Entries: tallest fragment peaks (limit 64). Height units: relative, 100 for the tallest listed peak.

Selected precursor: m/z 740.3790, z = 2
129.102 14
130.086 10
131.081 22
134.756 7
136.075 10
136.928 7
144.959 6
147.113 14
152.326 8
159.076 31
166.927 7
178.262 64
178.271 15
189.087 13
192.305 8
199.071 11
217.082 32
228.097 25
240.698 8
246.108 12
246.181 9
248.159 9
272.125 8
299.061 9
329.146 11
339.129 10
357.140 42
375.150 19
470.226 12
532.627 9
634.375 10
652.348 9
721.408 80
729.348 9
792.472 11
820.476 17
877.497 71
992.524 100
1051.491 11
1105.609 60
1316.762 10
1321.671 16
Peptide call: SASELN(deam)GVSTTSVVK
Confidence: 0.99
Close rivals: none close
Modified residues: deamidation on N6
Molecular formula: C61H106N16O26
Theoretical neutral mass: 1478.7464 Da
Bond coverage: 10 of 14
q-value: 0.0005
From protein: SH3 domain containing GRB2 like 3, endophilin A3 (SH3GL3, A0A2I3M6Q8)
Protein positions: 270-284
Precursor neutral mass: 1478.743 Da
Order not shown by the fragments: S1-A2, T10-V13
Assigned peaks:
129.102 14 y1-H2O
130.086 10 y1-NH3
131.081 22 a2
134.756 7 unassigned
136.075 10 unassigned
136.928 7 unassigned
144.959 6 unassigned
147.113 14 y1
152.326 8 unassigned
159.076 31 b2
166.927 7 unassigned
178.262 64 unassigned
178.271 15 unassigned
189.087 13 internal-ST
192.305 8 unassigned
199.071 11 internal-SE-H2O
217.082 32 internal-SE
228.097 25 b3-H2O
240.698 8 unassigned
246.108 12 b3
246.181 9 y2
248.159 9 unassigned
272.125 8 internal-N(deam)GV
299.061 9 unassigned
329.146 11 unassigned
339.129 10 unassigned
357.140 42 b4-H2O
375.150 19 b4
470.226 12 b5-H2O
532.627 9 unassigned
634.375 10 y6
652.348 9 unassigned
721.408 80 y7
729.348 9 unassigned
792.472 11 unassigned
820.476 17 y8
877.497 71 y9
992.524 100 y10
1051.491 11 unassigned
1105.609 60 y11
1316.762 10 unassigned
1321.671 16 y13

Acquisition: Sample details: organism: Papio (baboon). Digestion of the proteins employed trypsin. How were the spectra acquired? On Orbitrap Fusion Lumos, using HCD.